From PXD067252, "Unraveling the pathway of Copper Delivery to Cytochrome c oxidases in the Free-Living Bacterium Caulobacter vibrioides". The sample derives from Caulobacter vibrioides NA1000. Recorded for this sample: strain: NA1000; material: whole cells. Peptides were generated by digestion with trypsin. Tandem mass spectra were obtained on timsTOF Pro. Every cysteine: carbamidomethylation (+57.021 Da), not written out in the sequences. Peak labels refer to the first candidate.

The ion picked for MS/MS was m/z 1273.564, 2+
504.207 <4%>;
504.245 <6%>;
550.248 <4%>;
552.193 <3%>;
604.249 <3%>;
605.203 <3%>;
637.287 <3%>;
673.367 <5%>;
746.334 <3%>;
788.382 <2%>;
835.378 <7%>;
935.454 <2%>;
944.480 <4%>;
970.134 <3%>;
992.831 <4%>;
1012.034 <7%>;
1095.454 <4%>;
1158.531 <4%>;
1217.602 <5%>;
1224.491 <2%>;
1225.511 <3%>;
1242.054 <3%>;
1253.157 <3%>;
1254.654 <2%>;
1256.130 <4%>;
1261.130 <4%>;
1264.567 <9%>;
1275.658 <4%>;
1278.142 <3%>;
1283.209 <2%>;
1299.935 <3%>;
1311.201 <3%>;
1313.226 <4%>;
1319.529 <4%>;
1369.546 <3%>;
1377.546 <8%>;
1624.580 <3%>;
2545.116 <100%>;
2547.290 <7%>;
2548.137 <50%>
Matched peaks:
y4: 504.245
y10: 1095.454
y11: 1224.491
b5: 550.248
b8: 835.378
parent-H2O++: 1264.567
Proposed peptide: VAYTDDGLVIMGSEAGM[Oxidation]CGVEEAR, probability 60% / another sequence or form, probability 40%